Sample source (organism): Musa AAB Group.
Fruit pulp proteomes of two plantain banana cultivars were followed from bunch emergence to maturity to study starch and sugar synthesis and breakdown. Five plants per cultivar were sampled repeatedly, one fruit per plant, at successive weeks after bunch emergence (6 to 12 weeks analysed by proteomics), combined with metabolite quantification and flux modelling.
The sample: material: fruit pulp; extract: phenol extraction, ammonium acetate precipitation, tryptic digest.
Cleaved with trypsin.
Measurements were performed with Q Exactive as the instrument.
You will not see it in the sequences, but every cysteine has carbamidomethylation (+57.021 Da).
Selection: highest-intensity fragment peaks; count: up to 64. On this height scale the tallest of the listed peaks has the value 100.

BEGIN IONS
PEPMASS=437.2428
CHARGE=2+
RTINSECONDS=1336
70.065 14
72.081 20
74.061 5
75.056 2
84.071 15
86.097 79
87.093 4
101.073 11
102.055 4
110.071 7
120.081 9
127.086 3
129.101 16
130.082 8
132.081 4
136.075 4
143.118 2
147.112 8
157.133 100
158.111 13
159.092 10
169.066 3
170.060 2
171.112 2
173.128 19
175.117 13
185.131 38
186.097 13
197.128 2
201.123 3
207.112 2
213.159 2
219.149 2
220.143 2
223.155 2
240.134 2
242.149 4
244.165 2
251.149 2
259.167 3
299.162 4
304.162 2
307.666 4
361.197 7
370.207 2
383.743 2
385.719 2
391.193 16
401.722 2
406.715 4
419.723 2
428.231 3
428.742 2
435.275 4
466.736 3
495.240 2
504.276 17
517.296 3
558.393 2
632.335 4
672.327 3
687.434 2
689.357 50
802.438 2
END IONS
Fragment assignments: L/I immonium (86.097) | E immonium (102.055) | int. LG-CO (143.118) | a2+ (157.133) | int. LG (171.112) | int. IS-CO (173.128) | y1+ (175.117) | b2+ (185.131) | int. IS (201.123) | b3+ (242.149) | y2+ (304.162) | y5-H2O++ (307.666) | b4+ (370.207) | y3+ (391.193) | y7++ (401.722) | precursor-H2O++ (428.231) | y4+ (504.276) | y5+ (632.335) | y6-NH3+ (672.327) | y6+ (689.357) | y7+ (802.438)
Sequence: ALGQISER
How sure: 99%
Close rivals: none
Modifications: none; Molecular formula: C36H64N12O13; Explained intensity: 62%